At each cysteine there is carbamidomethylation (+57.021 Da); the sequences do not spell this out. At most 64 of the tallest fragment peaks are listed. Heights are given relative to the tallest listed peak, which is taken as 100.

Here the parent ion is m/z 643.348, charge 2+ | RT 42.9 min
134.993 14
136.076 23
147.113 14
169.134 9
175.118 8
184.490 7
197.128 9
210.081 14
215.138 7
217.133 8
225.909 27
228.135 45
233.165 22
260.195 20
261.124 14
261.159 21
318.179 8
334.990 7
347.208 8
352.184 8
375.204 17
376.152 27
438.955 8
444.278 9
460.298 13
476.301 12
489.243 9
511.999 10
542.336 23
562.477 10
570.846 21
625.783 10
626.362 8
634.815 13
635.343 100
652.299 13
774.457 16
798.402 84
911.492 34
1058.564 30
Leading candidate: GGIFLYPYDLK - 99%
Intensity explained: 62%; Backbone bonds with an ion: 6 of 10; Observed mass: 1284.681 Da; Order not shown by the fragments: G1-I3, P7-D9
Fragment ions:
m/z 136.076: Imm-Y
m/z 147.113: y1
m/z 228.135: b3
m/z 233.165: internal IF-CO
m/z 260.195: y2
m/z 261.124: internal YP
m/z 261.159: internal IF
m/z 318.179: y5++
m/z 347.208: a4
m/z 375.204: b4
m/z 376.152: internal PYD
m/z 635.343: y5
m/z 798.402: y6
m/z 911.492: y7
m/z 1058.564: y8

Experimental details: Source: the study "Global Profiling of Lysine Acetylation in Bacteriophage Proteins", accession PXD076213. The proteins underwent trypsin digestion. Precursors were fragmented using HCD; instrument: Q Exactive HF.